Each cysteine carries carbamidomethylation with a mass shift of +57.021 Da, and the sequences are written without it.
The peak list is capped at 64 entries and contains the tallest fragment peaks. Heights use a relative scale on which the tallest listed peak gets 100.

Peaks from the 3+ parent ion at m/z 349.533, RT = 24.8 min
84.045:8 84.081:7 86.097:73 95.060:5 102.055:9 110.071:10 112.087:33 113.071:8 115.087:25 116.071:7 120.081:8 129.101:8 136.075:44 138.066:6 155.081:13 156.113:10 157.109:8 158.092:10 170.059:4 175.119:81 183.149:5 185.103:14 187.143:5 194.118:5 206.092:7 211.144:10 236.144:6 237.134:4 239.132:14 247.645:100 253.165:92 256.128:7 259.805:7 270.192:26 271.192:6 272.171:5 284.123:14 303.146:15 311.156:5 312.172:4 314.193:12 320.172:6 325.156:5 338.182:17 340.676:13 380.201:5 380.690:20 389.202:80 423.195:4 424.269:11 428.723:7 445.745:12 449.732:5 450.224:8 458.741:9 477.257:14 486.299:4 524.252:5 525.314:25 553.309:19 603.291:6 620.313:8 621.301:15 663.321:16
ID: LRPGEYRR (confidence 99%)
Mods: none
Calculated monoisotopic mass: 1045.5781 Da
Share of listed intensity explained: 73%
Cleavages seen: 5 of 7
Peptide ends: one end was not made by the enzyme
Assigned peaks: y1 +R = 175.119, y3++ +YR = 247.645, y5++ +GE = 340.676, y6++ +P = 389.202, y6+++ = 259.805, b2 +LR = 270.192, b4 +PG = 424.269, b5 +E = 553.309, y1-H2O = 157.109, y1-NH3 = 158.092, y2-NH3 = 314.193, y3-NH3 = 477.257, y3-NH3++ = 239.132, y5-NH3 = 663.321, y6-H2O++ = 380.201, y6-NH3++ = 380.690, y7-NH3++ = 458.741, b2-NH3 = 253.165, a5 = 525.314, internal PG = 155.081, internal PGE = 284.123, internal YR = 320.172, internal PGEYR = 603.291, imm E-H2O = 84.045, imm L/I = 86.097, imm E = 102.055, imm R-NH3 = 112.087, imm Y = 136.075

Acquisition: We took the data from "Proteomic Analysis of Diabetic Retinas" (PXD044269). Species: Mus musculus. Digest: trypsin. These are HCD spectra acquired on LTQ Orbitrap Velos.